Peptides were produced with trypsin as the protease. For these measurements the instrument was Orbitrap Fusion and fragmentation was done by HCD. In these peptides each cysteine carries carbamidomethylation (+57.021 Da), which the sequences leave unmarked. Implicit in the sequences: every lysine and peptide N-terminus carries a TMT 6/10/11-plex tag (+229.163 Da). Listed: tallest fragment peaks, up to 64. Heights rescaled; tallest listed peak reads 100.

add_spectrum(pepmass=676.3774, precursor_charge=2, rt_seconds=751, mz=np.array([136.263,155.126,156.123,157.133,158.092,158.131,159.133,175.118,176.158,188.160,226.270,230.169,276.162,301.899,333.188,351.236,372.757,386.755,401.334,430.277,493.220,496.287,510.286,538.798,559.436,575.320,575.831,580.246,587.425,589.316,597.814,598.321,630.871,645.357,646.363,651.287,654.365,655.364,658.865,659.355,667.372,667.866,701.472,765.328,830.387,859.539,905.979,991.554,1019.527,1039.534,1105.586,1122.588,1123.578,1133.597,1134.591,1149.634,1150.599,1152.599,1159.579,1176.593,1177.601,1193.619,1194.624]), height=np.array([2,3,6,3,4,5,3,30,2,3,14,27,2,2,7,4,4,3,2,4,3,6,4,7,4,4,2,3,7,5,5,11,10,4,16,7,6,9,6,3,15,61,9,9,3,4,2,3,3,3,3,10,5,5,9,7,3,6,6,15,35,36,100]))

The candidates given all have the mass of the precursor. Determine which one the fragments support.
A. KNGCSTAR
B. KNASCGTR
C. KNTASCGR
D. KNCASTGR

Answer: B
For the b and y ions, the match counts are 6 for A, 14 for B, 6 for C and 8 for D.

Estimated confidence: 99%
Marked peaks: {"158.092": "y_1-NH3", "175.118": "y_1", "230.169": "whole tag", "276.162": "y_2", "333.188": "y_3", "430.277": "b_4++", "493.220": "y_4", "510.286": "b_5++", "538.798": "b_6++", "559.436": "a_1", "580.246": "y_5", "587.425": "b_1", "589.316": "b_7++", "651.287": "y_6", "667.372": "precursor-H2O++", "667.866": "precursor-NH3++", "701.472": "b_2", "765.328": "y_7", "859.539": "b_4"}